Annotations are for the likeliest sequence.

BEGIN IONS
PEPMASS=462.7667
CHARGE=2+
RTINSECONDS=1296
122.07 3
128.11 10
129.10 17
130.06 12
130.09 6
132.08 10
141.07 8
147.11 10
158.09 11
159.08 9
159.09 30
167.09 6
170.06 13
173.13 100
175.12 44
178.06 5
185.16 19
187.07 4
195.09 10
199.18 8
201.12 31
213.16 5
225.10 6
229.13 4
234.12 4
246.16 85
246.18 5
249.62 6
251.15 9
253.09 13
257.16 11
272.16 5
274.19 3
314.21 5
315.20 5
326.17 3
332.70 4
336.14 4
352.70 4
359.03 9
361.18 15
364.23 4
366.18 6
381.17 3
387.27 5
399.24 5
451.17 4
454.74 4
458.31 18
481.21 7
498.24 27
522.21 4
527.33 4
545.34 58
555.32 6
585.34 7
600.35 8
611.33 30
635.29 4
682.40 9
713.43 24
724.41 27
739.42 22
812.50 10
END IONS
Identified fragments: 175.12: y1 | 246.16: y2 | 361.18: y3 | 498.24: y4 | 249.62: y4^2 | 611.33: y5 | 724.41: y6 | 201.12: b2 | 314.21: b3 | 158.09: y1-NH3 | 229.13: y2-NH3 | 481.21: y4-NH3 | 173.13: a2 | 159.08: internal DA-CO | 187.07: internal DA | 225.10: internal HD-CO | 251.15: internal LH | 253.09: internal HD | 364.23: internal ILH | 366.18: internal LHD
Interpretation: SIILHDAR - secure, 99%
Molecular formula: C40H69N13O12
Calculated monoisotopic mass: 923.5189 Da
Mass error: -0.0 ppm
Intensity explained: 51%
Bond coverage: 6 of 7
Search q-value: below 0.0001
From protein: Glycine--tRNA ligase beta subunit (glyS, B4EZ95)
Position in protein: 224-231
Measured neutral mass: 923.519 Da
Order not shown by the fragments: S1-I2
Apparently also in the isolation window: WGHSAIVR, charge 2, m/z 463.25; its peaks: 274.19: y2 | 381.17: b3 | 387.27: y3 | 458.31: y4 | 545.34: y5 | 682.40: y6 | 739.42: y7

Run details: Species in the dataset: Candida albicans and Proteus mirabilis HI4320. Sample details: strain: HI4320; medium: KBM cell culture medium; treatment: none (unconditioned medium); time: 5 h. The digest was prepared with trypsin. Instrument: Q Exactive HF.